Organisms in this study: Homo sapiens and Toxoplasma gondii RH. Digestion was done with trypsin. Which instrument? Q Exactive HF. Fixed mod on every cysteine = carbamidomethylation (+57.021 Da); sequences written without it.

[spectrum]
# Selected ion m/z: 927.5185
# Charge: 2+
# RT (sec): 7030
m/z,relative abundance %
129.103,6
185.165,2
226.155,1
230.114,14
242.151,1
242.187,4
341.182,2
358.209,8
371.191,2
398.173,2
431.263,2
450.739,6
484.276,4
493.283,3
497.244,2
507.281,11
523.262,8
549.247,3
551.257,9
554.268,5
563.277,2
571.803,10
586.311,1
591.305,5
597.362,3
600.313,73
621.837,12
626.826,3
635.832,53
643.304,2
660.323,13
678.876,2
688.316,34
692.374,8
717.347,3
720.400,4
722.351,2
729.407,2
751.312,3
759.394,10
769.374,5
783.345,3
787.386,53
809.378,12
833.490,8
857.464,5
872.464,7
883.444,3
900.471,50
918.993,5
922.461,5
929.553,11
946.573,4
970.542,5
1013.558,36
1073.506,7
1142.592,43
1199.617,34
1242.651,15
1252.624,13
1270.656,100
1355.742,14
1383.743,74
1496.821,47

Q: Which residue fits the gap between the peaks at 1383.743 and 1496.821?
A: The gap is 113.078, which matches leucine or isoleucine (L/I), residue mass 113.084.

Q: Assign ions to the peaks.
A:
mz,ion
230.114,y2 +PN
358.209,y3 +K
551.257,b5
688.316,b6 +H
787.386,b7 +V
900.471,b8 +L
450.739,b8++
1013.558,b9 +L
507.281,b9++
1142.592,b10 +E
571.803,b10++
1199.617,b11 +G
600.313,b11++
1270.656,b12 +A
635.832,b12++
1383.743,b13 +L
692.374,b13++
1496.821,b14 +L
341.182,y3-NH3
769.374,b7-H2O
883.444,b8-NH3
591.305,b11-H2O++
626.826,b12-H2O++
523.262,a5
660.323,a6
759.394,a7
1355.742,a13
226.155,int. KP
242.151,int. GAL
242.187,int. LK
371.191,int. LEGA

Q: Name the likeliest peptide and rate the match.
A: ALNDHHVLLEGALLKPN
Probability correct: 0.99
Close rivals: none in contention

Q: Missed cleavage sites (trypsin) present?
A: No.